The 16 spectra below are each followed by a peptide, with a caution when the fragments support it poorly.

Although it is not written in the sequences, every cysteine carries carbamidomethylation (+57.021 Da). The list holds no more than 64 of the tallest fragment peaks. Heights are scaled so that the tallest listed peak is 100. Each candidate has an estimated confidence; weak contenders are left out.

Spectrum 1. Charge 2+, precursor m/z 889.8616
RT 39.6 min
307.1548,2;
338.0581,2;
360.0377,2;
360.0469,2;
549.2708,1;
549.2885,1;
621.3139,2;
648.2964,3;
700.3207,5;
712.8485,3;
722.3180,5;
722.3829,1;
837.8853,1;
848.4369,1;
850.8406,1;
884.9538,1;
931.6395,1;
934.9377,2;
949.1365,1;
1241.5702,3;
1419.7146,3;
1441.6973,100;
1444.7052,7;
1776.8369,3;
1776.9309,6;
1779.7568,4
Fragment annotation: no assignments
Candidates, best first: unknown

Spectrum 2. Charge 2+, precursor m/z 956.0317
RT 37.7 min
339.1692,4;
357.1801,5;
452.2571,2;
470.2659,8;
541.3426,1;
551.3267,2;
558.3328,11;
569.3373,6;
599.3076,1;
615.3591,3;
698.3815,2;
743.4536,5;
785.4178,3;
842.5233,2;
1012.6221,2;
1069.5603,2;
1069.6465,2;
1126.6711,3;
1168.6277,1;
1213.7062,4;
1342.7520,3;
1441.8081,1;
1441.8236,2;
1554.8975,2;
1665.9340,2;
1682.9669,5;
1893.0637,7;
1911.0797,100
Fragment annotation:
mz,ion
1342.7520,y12
1441.8081,y13
1554.8975,y14
1682.9669,y15
357.1801,b3
470.2659,b4
569.3373,b5
1665.9340,y15-NH3
339.1692,b3-H2O
452.2571,b4-H2O
551.3267,b5-H2O
541.3426,a5
1911.0797,precursor
Candidates, best first:
  EVQIVLISLPTSQEAQR (confidence 45%)
  EVQILVISLPTSQEAQR (confidence 30%)

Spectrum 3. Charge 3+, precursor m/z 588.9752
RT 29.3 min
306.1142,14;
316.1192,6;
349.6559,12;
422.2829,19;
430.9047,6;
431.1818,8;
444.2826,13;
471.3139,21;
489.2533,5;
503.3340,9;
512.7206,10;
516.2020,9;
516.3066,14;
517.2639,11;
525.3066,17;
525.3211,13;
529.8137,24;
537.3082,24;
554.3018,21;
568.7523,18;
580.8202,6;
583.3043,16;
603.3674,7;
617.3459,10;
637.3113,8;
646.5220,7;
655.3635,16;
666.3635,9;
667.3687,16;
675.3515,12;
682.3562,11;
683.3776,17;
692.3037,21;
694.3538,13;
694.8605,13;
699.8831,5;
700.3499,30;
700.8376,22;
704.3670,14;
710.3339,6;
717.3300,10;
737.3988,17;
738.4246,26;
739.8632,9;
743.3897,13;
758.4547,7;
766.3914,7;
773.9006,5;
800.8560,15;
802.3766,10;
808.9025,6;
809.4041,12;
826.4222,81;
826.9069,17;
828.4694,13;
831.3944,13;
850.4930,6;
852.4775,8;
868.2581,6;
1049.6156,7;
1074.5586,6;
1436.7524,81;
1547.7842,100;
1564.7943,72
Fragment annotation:
mz,ion
422.2829,y3
537.3082,y4
666.3635,y5
737.3988,y6
850.4930,y7
1049.6156,y9
525.3066,y9^2
1436.7524,y12
1564.7943,y13
826.4222,y14^2
516.3066,y9-H2O^2
580.8202,y10-H2O^2
1547.7842,y13-NH3
773.9006,y13-H2O^2
583.3043,precursor-NH3^3
316.1192,int(AED)
516.2020,int(QEEE)
Candidates, best first:
  ISQEEEAKLAEDFKK (confidence 85%)
Mass error: +5.4 ppm
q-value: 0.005

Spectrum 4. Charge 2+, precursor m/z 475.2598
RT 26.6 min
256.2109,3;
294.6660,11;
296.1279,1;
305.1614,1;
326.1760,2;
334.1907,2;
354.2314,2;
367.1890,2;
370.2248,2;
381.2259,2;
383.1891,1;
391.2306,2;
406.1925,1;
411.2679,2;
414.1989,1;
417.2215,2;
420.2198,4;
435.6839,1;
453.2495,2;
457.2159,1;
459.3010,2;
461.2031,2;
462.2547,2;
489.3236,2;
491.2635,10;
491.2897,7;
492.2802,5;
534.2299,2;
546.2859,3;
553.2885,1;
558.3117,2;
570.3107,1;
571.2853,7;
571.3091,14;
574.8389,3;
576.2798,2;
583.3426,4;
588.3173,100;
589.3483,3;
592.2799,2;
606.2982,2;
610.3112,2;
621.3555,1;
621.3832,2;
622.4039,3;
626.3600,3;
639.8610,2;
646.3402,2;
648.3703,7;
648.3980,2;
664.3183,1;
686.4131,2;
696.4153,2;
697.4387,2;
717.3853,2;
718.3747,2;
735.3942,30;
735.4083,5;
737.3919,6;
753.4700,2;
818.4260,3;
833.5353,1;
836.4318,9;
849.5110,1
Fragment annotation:
mz,ion
420.2198,y4
491.2635,y5
588.3173,y6
836.4318,y8
570.3107,y6-H2O
571.2853,y6-NH3
818.4260,y8-H2O
414.1989,int(PASSA)
Candidates, best first:
  LTFPASSAR (confidence 55%)

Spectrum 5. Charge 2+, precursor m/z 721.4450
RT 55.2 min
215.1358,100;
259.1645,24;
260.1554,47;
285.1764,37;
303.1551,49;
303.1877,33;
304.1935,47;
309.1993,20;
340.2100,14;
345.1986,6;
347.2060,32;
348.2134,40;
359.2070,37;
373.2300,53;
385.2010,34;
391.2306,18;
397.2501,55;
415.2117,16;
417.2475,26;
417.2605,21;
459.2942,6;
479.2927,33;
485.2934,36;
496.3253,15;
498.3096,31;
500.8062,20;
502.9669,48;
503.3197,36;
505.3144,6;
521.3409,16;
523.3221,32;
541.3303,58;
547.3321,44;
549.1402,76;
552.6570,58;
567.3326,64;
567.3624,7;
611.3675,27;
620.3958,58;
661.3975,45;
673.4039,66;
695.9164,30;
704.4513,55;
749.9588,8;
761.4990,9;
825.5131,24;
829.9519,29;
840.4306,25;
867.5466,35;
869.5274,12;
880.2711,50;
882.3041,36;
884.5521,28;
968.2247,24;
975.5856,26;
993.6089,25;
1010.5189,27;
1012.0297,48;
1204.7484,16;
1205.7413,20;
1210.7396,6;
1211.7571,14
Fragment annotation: no assignments
Candidates, best first: unknown

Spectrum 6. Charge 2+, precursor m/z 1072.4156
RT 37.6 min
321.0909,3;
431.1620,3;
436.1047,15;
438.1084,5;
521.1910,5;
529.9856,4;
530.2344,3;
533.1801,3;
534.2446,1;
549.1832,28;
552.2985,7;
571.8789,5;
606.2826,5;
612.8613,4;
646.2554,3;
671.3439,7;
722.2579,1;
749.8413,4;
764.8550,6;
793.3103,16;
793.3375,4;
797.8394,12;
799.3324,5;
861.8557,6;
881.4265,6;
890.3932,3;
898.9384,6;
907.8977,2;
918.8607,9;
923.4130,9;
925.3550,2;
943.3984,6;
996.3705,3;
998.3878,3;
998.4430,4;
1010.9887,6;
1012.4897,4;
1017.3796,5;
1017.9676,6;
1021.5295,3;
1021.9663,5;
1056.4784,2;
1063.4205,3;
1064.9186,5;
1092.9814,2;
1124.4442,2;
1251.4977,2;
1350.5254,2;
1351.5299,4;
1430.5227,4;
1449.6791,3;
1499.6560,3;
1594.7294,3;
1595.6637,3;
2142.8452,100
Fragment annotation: no assignments
Candidates, best first: not identified

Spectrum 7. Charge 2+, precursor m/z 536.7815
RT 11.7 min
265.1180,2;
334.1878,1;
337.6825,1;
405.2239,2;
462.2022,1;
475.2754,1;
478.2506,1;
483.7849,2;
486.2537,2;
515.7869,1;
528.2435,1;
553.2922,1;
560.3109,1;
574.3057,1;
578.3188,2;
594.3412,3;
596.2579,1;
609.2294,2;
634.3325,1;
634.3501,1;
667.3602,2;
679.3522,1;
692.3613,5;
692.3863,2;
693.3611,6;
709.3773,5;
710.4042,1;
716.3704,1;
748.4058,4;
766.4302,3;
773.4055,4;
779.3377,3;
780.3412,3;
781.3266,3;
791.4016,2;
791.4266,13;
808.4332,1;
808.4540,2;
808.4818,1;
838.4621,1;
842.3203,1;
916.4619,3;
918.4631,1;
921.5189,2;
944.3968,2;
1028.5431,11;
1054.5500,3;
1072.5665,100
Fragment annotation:
mz,ion
709.3773,y5
808.4332,y6
486.2537,y7^2
265.1180,b2
692.3613,y5-NH3
791.4266,y6-NH3
Candidates, best first:
  TYVNTYRR (confidence 55%)

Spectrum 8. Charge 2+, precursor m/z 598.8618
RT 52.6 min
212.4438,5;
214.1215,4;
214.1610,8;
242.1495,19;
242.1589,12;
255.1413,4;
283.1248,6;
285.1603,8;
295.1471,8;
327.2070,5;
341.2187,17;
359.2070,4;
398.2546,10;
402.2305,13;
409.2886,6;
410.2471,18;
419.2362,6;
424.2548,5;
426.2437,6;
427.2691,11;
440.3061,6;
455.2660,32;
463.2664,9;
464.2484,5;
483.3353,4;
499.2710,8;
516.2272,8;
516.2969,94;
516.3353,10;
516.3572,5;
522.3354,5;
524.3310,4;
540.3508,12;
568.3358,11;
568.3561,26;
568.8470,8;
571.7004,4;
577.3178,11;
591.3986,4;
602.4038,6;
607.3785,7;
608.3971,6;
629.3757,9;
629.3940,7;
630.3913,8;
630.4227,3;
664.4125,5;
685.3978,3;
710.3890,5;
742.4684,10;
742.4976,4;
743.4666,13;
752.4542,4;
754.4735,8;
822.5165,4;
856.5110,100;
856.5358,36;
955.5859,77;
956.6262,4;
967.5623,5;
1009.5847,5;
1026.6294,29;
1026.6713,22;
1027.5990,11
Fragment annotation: no assignments
Candidates, best first: unidentified

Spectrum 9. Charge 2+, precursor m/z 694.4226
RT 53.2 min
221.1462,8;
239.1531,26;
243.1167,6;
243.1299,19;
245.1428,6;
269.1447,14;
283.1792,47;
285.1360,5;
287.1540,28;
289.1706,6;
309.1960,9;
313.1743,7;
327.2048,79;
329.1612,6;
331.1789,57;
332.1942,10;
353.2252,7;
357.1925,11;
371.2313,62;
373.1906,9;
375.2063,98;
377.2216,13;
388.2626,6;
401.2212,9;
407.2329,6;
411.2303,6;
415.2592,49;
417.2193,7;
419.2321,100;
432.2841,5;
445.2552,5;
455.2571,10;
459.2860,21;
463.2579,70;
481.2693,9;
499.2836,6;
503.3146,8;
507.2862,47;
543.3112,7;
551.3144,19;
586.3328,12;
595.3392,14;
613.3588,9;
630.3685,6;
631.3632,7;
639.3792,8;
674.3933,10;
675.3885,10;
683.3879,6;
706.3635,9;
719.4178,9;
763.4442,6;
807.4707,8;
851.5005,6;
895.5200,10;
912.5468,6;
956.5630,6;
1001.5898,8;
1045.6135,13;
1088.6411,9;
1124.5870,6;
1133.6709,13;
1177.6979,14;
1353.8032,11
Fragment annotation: no assignments
Candidates, best first: no confident match

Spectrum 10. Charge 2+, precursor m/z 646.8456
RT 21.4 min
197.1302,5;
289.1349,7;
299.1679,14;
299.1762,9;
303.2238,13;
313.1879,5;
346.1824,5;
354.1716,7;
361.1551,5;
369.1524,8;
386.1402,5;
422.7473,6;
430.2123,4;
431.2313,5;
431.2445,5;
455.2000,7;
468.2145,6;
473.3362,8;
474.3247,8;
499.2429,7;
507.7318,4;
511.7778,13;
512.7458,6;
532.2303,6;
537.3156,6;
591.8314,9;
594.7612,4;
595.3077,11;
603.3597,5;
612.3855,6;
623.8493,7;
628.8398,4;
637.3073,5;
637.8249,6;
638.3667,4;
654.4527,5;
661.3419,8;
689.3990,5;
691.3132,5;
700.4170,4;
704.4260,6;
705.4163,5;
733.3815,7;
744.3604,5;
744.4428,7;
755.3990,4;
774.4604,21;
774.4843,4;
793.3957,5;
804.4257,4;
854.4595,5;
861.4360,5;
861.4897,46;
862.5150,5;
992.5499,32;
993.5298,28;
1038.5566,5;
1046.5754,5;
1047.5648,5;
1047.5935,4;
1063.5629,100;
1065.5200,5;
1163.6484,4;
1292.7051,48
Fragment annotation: no assignments
Candidates, best first: no confident match

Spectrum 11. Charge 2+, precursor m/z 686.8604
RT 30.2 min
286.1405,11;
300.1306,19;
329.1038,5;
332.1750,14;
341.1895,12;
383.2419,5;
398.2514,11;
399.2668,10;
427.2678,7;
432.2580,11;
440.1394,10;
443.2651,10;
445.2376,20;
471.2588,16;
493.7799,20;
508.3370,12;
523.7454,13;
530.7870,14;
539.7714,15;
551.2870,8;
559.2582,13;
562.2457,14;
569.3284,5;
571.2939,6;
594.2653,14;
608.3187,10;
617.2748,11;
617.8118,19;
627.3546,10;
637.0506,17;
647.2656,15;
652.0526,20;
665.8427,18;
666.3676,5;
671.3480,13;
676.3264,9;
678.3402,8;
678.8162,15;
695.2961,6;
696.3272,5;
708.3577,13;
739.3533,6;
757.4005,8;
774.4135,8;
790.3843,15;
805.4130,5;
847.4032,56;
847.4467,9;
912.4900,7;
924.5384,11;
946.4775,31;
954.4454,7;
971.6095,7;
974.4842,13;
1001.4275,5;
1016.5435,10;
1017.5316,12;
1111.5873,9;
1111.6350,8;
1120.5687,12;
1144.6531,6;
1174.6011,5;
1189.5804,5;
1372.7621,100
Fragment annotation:
mz,ion
432.2580,y4
676.3264,y6
790.3843,y7
847.4032,y8
946.4775,y9
1174.6011,y11
427.2678,b4
1111.5873,b11
399.2668,a4
678.3402,precursor-NH3^2
Candidates, best first:
  VVDIVGNEDAVSR (confidence 90%)
Mass error: +5.0 ppm
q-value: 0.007

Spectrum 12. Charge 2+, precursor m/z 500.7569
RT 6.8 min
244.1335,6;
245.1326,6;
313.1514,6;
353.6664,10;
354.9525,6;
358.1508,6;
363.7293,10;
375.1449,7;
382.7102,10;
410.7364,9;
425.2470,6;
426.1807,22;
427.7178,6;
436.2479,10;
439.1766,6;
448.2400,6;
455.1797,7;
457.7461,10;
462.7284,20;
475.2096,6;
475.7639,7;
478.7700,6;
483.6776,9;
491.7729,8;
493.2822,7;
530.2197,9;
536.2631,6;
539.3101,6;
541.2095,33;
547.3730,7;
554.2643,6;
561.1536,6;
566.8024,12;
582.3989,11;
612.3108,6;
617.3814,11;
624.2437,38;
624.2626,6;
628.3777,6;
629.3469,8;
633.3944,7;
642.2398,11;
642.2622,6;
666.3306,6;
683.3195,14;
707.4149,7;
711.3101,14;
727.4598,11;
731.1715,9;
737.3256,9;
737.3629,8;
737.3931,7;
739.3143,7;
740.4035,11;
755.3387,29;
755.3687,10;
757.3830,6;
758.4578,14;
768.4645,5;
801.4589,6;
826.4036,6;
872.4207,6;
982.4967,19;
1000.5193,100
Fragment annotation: no assignments
Candidates, best first: unknown

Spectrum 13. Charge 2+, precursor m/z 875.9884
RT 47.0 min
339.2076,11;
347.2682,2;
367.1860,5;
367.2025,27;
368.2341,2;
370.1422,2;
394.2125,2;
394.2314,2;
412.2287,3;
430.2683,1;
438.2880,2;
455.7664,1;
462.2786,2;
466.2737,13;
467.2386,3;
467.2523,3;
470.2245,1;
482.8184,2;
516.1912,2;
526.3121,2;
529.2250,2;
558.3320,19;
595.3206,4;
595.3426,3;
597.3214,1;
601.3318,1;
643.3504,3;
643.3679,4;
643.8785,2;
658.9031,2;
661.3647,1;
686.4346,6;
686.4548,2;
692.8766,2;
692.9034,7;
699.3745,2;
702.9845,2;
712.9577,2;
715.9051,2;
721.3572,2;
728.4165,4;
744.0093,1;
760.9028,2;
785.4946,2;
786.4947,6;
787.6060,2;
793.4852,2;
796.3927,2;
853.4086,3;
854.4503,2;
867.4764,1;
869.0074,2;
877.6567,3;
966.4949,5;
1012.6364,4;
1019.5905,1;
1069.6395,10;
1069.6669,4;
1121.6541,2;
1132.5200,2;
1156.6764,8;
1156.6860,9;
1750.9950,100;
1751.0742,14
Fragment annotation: no assignments
Candidates, best first: no reliable match

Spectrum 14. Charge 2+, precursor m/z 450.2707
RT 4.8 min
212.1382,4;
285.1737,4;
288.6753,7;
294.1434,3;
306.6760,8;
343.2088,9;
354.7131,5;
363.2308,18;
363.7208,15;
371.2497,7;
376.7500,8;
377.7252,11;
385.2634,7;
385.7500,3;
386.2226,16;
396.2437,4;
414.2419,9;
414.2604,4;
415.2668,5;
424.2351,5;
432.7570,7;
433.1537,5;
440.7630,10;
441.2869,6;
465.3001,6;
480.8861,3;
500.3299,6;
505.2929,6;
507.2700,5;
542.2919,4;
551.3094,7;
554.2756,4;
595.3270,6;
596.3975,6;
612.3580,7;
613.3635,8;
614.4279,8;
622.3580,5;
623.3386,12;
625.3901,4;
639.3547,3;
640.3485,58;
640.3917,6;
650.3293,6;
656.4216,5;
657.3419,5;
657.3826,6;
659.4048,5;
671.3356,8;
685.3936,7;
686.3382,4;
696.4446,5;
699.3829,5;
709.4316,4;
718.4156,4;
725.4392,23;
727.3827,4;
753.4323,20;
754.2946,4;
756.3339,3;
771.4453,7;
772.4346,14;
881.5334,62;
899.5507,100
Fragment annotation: no assignments
Candidates, best first: no peptide assigned

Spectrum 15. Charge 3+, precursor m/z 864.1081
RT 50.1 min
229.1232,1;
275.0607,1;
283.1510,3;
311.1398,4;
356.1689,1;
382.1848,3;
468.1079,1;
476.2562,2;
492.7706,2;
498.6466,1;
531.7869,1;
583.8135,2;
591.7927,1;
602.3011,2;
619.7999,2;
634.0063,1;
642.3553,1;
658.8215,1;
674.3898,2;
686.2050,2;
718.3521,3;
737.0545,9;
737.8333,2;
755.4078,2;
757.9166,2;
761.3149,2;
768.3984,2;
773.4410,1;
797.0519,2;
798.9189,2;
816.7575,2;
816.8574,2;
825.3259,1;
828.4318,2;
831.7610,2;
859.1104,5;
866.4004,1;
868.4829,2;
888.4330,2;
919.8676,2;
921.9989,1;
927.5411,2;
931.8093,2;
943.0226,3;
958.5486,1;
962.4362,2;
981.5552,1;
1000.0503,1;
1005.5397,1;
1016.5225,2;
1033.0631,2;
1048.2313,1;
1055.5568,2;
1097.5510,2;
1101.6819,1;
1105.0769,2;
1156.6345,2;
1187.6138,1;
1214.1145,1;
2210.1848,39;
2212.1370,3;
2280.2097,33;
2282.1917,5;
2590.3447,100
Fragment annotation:
mz,ion
868.4829,y15^2
1105.0769,y19^2
2280.2097,y20
311.1398,b2
Candidates, best first:
  FYAPDNFKVLETMPTRAEVYAK (confidence 45%)

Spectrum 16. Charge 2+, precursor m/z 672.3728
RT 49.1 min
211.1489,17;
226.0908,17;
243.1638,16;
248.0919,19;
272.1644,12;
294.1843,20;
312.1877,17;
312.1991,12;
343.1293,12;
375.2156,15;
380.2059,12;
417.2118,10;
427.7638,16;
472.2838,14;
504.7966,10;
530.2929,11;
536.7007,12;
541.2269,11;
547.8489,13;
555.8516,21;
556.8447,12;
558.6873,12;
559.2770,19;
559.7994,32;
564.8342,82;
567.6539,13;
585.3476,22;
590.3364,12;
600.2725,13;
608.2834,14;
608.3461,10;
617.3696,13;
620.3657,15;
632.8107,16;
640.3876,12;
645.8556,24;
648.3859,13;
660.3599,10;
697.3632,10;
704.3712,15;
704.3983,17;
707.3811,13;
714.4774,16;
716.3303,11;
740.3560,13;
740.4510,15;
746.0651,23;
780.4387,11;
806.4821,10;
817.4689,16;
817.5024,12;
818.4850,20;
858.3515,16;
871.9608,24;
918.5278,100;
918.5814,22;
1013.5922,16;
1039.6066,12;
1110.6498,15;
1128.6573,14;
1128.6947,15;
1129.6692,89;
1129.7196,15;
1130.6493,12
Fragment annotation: no assignments
Candidates, best first: no confident match

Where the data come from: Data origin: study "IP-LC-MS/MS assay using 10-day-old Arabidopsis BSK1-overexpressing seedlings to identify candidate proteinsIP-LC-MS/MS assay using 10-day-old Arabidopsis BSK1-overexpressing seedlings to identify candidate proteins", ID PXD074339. The sample was prepared from Arabidopsis thaliana. Proteolysis: trypsin. Fragmentation by CID; spectra measured on timsTOF Pro.